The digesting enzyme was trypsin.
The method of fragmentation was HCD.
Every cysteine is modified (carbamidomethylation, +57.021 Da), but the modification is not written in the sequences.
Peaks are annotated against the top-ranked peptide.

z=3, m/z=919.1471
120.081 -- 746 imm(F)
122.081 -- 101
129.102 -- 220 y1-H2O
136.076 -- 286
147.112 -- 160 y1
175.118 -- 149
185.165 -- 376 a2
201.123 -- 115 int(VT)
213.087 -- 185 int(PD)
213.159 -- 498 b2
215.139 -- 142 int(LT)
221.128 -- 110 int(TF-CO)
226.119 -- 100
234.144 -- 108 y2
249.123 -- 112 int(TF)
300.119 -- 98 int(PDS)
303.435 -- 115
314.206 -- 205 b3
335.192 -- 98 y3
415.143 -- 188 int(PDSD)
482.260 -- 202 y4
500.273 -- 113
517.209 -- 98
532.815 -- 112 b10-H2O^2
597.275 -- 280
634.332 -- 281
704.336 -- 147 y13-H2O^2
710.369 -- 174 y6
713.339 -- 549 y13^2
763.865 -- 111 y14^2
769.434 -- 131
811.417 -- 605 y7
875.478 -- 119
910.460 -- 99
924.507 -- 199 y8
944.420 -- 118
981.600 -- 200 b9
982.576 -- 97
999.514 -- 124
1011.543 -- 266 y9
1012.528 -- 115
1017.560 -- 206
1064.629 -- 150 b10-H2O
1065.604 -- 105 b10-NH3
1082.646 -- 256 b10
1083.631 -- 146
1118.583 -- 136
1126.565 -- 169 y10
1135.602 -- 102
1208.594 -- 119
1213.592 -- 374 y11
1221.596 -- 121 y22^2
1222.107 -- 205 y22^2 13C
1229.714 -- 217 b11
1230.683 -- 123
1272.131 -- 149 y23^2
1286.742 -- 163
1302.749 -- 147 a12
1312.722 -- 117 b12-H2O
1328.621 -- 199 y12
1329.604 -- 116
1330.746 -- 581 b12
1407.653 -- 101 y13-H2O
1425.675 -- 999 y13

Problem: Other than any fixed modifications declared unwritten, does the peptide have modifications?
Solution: No, there is none to report.

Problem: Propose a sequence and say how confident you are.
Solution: VLTPFRAPVTFTPDSDSITIDFTSK (near certain, 99%)